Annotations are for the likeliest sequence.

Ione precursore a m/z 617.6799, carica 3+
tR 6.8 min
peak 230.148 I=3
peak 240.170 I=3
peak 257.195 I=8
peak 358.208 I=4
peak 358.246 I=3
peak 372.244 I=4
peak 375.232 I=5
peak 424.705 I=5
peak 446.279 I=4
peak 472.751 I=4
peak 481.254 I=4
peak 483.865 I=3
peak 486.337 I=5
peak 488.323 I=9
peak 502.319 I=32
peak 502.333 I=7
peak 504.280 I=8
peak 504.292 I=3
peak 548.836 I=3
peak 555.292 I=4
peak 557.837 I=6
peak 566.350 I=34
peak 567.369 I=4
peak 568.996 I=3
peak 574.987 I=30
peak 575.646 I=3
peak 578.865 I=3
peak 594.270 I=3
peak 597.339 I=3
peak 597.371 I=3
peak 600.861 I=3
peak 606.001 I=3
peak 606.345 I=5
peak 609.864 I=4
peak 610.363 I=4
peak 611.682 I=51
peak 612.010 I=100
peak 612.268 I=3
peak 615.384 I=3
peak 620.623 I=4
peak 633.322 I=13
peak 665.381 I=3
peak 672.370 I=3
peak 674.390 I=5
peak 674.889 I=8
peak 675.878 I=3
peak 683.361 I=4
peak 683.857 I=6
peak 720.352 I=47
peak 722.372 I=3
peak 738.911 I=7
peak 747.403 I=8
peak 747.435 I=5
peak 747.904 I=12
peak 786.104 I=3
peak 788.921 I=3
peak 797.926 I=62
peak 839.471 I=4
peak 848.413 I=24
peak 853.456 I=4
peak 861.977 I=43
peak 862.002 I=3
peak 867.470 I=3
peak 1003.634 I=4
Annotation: {"230.15": "internal KT", "240.17": "b2-NH3", "257.20": "b2", "358.21": "y3-NH3", "358.25": "b3", "372.24": "b6²⁺", "375.23": "y3", "424.71": "y7²⁺", "481.25": "y8²⁺", "486.34": "b4", "502.32": "b8²⁺", "504.28": "y4", "557.84": "b9-NH3²⁺", "566.35": "b9²⁺", "574.99": "y14³⁺", "597.37": "b5-H2O", "600.86": "b10-H2O²⁺", "609.86": "b10²⁺", "610.36": "b10²⁺ isotope", "611.68": "parent-H2O³⁺", "612.01": "parent-NH3³⁺", "615.38": "b5", "633.32": "y5", "665.38": "b11-H2O²⁺", "674.39": "b11²⁺", "683.36": "y11²⁺", "683.86": "y11²⁺ isotope", "720.35": "y6", "738.91": "b12²⁺", "747.40": "y12²⁺", "747.90": "y12²⁺ isotope", "788.92": "y13-H2O²⁺", "797.93": "y13²⁺", "848.41": "y7", "853.46": "y14-NH3²⁺", "861.98": "y14²⁺", "1003.63": "b8"}
Peptide call: KKTKEKFLQSEETVR
Match confidence: 0.99
Alternatives: n/a
Mods: none; Elemental formula: C81H139N23O26; Monoisotopic mass: 1850.0262 Da; Precursor error: -4.5 ppm; Matched intensity: 84%; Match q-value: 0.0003; From protein: Seminal vesicle secretory protein 4 (Svs4, P18419); Protein's organism: Mus musculus; Observed mass: 1850.018 Da

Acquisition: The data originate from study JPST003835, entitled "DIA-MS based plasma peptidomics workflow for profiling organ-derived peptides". This sample is of Mus musculus origin. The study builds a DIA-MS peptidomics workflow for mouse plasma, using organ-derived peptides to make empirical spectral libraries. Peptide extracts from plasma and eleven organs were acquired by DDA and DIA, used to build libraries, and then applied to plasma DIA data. No protease was added before measurement. The peptides were measured on timsTOF HT.